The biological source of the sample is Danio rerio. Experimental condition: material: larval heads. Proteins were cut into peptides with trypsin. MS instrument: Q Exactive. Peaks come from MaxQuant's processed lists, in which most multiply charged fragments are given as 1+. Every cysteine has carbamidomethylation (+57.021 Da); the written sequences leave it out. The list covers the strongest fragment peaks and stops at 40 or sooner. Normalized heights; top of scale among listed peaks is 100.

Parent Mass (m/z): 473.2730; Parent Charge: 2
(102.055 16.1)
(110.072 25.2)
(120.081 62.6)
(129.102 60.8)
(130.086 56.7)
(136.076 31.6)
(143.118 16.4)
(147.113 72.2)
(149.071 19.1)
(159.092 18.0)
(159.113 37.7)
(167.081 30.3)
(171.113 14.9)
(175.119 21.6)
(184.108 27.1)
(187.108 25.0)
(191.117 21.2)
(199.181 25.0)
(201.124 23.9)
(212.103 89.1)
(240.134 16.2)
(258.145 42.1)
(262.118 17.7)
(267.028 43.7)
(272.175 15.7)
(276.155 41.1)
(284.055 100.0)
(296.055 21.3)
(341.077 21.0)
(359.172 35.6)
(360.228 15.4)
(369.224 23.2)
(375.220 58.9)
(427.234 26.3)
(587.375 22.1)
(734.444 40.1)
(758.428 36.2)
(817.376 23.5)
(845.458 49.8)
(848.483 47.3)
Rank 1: PNFLVVEK
Estimated confidence: almost certain
Modifications: none | Formula: C45H72N10O12 | Precursor error: -1.8 ppm | Explained intensity: 51% | Bond coverage: 6 of 7 | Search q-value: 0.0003 | Taxon: Danio rerio | Measured neutral mass: 944.531 Da | Order not shown by the fragments: L4-V5
Annotated peaks: imm. E 102.055; imm. F 120.081; y(1)-18 129.102; y(1)-17 130.086; y(1) 147.113; a(2) 184.108; b(2) 212.103; y(2)-18 258.145; int(NF) 262.118; y(2) 276.155; b(3) 359.172; int(FLV) 360.228; y(3) 375.220; y(5) 587.375; y(6) 734.444; y(7) 848.483